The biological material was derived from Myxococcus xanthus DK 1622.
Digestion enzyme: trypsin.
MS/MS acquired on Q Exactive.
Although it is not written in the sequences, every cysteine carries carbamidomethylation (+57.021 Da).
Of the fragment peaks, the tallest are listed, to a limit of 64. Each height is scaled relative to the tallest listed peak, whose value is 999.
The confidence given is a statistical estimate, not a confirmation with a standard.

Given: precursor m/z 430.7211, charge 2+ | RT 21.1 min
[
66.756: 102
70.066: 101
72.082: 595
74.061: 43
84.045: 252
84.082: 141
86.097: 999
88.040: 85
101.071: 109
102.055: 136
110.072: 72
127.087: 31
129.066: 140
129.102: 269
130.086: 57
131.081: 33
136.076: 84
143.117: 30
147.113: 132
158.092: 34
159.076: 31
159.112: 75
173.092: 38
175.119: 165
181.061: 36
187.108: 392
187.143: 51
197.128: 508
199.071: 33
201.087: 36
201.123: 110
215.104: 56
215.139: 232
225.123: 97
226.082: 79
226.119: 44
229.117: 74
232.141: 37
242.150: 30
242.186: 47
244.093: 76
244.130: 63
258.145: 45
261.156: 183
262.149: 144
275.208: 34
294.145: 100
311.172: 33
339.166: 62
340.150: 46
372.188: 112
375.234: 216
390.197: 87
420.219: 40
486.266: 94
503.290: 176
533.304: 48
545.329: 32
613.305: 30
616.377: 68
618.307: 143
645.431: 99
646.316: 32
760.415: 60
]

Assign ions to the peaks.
{"y1 +K": 147.113, "y2 +N": 261.156, "y3 +E": 390.197, "y5 +DL": 618.307, "y1-H2O": 129.102, "y1-NH3": 130.086, "y2-NH3": 244.130, "y3-H2O": 372.188, "b2-H2O": 225.123, "b3-H2O": 340.150, "a1": 102.055, "a2": 215.139, "immonium E-H2O": 84.045, "immonium K-NH3": 84.082, "immonium L/I": 86.097, "immonium D": 88.040}

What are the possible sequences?
EIDLENK
Estimated probability: 0.99
Other possibilities: none

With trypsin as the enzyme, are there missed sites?
None.

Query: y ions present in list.
y1, y2, y3 and y5.

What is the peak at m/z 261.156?
The peak at m/z 261.156 is the ion y2, which here means the last 2 residues (NK), charge 1+.